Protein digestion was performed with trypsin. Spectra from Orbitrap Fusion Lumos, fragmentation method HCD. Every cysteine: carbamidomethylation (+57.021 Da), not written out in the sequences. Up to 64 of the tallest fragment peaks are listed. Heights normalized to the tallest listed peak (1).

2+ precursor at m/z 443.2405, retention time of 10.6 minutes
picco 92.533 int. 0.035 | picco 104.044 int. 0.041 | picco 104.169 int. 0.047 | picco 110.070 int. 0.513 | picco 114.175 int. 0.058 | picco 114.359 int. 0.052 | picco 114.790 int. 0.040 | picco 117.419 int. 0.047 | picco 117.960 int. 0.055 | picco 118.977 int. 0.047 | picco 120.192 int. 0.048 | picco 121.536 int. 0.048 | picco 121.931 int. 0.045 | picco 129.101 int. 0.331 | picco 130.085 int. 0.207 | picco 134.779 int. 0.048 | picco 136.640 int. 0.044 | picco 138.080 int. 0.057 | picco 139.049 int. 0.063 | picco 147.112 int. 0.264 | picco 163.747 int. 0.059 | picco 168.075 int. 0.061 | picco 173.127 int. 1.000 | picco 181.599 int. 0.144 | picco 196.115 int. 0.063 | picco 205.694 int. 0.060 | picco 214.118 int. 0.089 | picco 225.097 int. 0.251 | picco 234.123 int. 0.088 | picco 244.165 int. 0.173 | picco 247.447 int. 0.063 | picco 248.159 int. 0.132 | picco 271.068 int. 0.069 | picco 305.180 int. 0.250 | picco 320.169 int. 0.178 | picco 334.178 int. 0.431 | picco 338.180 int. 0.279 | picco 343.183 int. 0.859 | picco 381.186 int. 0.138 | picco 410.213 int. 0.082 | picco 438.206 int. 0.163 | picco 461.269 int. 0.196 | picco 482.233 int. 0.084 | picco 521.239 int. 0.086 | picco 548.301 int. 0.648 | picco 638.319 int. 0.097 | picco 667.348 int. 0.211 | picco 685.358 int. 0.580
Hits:
- SIHSGVGTK: 0.99
Mods: none; Chemical formula: C37H64N12O13; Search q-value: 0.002
Ion assignments: 110.070 [H immonium] | 129.101 [y1-H2O] | 130.085 [y1-NH3] | 147.112 [y1] | 173.127 [a2] | 214.118 [internal GVG] | 225.097 [internal HS] | 248.159 [y2] | 305.180 [y3] | 320.169 [b3-H2O] | 334.178 [y7-H2O++] | 338.180 [b3] | 343.183 [y7++] | 381.186 [internal HSGV] | 461.269 [y5] | 482.233 [b5] | 548.301 [y6] | 638.319 [b7] | 667.348 [y7-H2O] | 685.358 [y7]